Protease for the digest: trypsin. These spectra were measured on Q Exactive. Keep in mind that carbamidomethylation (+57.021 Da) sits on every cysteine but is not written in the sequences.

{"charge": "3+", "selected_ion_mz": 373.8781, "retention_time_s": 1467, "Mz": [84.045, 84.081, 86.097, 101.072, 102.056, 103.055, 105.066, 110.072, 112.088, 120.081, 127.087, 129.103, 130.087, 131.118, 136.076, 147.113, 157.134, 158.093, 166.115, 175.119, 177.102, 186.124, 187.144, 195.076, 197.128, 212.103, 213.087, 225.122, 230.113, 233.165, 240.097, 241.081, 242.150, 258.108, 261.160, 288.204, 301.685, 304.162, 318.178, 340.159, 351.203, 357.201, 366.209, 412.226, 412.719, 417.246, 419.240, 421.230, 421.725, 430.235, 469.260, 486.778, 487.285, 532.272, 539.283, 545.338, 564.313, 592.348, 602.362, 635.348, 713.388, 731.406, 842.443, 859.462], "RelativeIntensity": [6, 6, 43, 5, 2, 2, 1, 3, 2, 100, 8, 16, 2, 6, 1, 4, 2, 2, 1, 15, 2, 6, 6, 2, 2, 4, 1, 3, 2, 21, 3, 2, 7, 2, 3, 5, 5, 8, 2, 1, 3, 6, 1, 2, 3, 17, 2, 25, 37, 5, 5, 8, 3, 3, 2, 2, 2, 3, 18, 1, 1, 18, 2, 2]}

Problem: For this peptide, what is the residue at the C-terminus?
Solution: Arginine (R)

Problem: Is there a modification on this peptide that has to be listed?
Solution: No reportable modification.

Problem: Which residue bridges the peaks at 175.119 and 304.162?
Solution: The match is glutamate (E): gap 129.043, residue mass 129.043.

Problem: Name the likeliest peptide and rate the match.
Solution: FLQEGKIER
ID confidence: confident, 99%

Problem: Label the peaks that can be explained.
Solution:
- immonium E-H2O, 84.045
- immonium K-NH3, 84.081
- immonium L/I, 86.097
- immonium Q, 101.072
- immonium E, 102.056
- immonium R-NH3, 112.088
- immonium F, 120.081
- y1-NH3, 158.093
- y1, 175.119
- int(GK), 186.124
- int(QE-CO), 230.113
- a2, 233.165
- int(QE-H2O), 240.097
- int(LQ), 242.150
- int(QE), 258.108
- b2, 261.160
- y5 2+, 301.685
- y2, 304.162
- y6-H2O 2+, 357.201
- y6 2+, 366.209
- y3, 417.246
- y7-H2O 2+, 421.230
- y7-NH3 2+, 421.725
- y7 2+, 430.235
- y8 2+, 486.778
- y4, 545.338
- y5, 602.362
- y6-H2O, 713.388
- y6, 731.406
- y7-NH3, 842.443
- y7, 859.462

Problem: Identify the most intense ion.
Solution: m/z 120.081 corresponds to immonium F, i.e. the immonium ion of phenylalanine.

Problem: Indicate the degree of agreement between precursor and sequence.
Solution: Against the calculated m/z of 373.8767, the error is +3.6 ppm.

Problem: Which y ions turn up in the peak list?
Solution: y1, y2, y3, y4, y5, y6, y7 and y8.